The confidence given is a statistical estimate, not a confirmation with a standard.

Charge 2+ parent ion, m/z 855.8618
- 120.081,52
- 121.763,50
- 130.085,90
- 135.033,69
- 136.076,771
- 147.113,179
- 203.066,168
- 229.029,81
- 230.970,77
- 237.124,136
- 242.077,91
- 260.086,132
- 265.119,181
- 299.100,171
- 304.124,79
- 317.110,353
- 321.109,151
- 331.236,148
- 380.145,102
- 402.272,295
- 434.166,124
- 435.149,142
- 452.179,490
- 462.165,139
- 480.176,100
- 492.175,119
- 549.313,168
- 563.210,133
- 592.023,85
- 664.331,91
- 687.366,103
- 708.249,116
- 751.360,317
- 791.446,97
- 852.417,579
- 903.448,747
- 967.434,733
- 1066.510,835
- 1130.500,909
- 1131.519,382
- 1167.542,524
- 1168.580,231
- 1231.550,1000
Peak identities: y1 (147.113), y3 (331.236), y4 (402.272), y5 (549.313), y6 (664.331), y7 (751.360), y8 (852.417), y9 (967.434), y10 (1130.500), y11 (1231.550), b2 (203.066), b3 (260.086), b4 (317.110), b5 (480.176), y1-NH3 (130.085), y7-CH4SO (687.366), y10-CH4SO (1066.510), b3-H2O (242.077), b4-H2O (299.100), b5-H2O (462.165), b6-H2O (563.210), a5 (452.179), int. YT-CO (237.124), int. YT (265.119), int. TYD (380.145), immonium Y (136.076)
Proposed peptide: SDGGYTYDTSDM[+15.9949]AAIK, probability 0.99
Elemental formula: C71H107N17O30S; Error: +0.0 ppm; Share of listed intensity explained: 73%; Protein: Probable arginine--tRNA ligase, cytoplasmic (LOC113497820, A0A7E5VYG1); Organism: Trichoplusia ni

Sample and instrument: Species listed for the study: Spodoptera frugiperda and Trichoplusia ni. Experimental condition: strain: High Five; material: cells; extract: tryptic peptides, high pH reversed-phase prefractionated; method: MaxQuant Andromeda peak list, HCD FTMS. Digest: trypsin. Fragments with a clear isotope pattern were recalculated as singly charged ions.